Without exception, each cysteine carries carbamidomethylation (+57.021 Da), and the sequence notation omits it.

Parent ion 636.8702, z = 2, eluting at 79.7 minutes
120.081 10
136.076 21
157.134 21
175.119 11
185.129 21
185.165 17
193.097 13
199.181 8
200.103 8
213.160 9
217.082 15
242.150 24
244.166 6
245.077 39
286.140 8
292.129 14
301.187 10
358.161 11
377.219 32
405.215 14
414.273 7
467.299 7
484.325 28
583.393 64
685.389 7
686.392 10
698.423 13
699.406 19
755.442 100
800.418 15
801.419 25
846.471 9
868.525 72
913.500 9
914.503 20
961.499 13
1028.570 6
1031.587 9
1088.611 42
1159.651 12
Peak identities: 755.442 y7, 868.525 y8, 583.393 y5, 1088.611 y10, 377.219 a4, 484.325 y4, 242.150 b3, 136.076 imm(Y), 185.129 b2, 157.134 a2, 185.165 internal-LV-CO, 405.215 b4, 292.129 internal-AGY, 698.423 y6, 1159.651 y11, 175.119 y1, 213.160 internal-LV, 1031.587 y9, 286.140 internal-LGD, 467.299 y4-NH3
Peptide: LAGYLGDVPLVR
Match confidence: 0.99
Modifications: none | Calculated monoisotopic mass: 1271.7238 Da | Error: +1.6 ppm | Share of listed intensity explained: 67% | Cleavages seen: 9 of 11 | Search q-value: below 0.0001 | Measured neutral mass: 1271.726 Da
Apparently also in the isolation window: DELLDGVDLGPK, 2+, precursor 635.83. Ions: 244.166 y2, 245.077 b2, 301.187 y3, 358.161 b3, 414.273 y4, 685.389 y7, 800.418 y8, 913.500 y9

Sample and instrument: Source species: Moorella thermoacetica ATCC 39073. Digest: trypsin. Mass spectrometer Orbitrap Fusion Lumos, fragmentation HCD.